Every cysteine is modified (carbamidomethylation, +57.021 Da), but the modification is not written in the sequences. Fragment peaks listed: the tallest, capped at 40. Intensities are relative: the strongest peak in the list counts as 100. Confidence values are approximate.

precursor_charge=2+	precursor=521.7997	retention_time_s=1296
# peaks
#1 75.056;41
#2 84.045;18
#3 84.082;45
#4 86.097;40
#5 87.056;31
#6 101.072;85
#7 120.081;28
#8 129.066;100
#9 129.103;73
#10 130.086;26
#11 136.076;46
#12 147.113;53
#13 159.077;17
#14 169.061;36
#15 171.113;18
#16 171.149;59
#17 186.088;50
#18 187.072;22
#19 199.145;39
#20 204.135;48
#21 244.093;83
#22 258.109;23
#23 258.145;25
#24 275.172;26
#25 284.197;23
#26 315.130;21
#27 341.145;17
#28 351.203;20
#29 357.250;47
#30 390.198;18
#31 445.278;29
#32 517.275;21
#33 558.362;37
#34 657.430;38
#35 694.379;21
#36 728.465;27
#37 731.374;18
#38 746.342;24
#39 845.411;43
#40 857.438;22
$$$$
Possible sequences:
1) GADAAVIAVQK: 0.99
Calculated monoisotopic mass: 1041.5819 Da | Error: +2.9 ppm | Matched intensity: 57% | Bond coverage: 8 of 10 | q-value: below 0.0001 | Precursor neutral mass: 1041.585 Da | Order not fixed by the main ion series: G1-A2, A8-V9
Fragment assignments: 84.045: Imm-Q-NH3; 84.082: Imm-K-NH3; 86.097: Imm-L/I; 101.072: a2; 129.066: b2; 129.103: y1-H2O; 130.086: y1-NH3; 147.113: y1; 159.077: int(AD-CO); 171.113: int(AV); 187.072: int(AD); 244.093: b3; 258.109: int(ADA); 258.145: y2-NH3; 275.172: y2; 284.197: int(AVI); 315.130: b4; 445.278: y4; 558.362: y5; 657.430: y6; 728.465: y7

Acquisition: Protein cleavage by trypsin. The fragmentation method was HCD.